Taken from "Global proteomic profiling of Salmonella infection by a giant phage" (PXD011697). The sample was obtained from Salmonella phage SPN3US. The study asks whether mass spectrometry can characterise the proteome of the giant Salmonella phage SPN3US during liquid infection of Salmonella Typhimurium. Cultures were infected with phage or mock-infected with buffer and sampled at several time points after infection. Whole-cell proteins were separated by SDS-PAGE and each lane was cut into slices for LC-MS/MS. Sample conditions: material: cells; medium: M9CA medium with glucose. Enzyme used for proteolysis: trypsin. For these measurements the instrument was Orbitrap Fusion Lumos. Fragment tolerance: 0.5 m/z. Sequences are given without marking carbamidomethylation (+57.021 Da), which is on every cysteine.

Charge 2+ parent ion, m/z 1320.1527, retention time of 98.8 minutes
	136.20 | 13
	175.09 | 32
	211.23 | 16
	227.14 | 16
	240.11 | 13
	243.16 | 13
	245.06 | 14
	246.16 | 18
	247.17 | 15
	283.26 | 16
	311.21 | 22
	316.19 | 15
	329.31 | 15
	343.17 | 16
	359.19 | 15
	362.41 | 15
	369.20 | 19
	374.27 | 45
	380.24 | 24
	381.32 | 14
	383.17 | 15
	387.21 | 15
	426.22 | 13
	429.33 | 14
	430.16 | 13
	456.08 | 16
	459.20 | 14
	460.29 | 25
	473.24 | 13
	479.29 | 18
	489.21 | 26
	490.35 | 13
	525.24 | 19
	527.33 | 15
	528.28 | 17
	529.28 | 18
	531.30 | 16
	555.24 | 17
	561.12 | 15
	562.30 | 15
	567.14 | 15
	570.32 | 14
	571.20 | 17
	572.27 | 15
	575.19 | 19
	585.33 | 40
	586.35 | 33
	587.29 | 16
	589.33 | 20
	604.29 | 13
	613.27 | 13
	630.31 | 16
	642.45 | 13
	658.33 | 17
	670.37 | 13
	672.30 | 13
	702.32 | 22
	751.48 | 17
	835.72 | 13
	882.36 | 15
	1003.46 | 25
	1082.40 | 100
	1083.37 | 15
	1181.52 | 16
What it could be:
- ASESLSGELDGVVITVPAYFDDAQR, probability 90%
Mods: none | Formula: C115H179N29O42 | Theoretical neutral mass: 2638.2762 Da | Explained intensity: 24% | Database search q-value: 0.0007 | Measured neutral mass: 2638.291 Da | Residues whose order the peaks leave open: A1-S6, G7-T15, P17-F20, A23-Q24
Assigned peaks: y9 1082.40 | y3 374.27 | y1 175.09 | y4 489.21 | a5 460.29 | b6 575.19 | y10 1181.52 | y9 13C 1083.37 | y5 604.29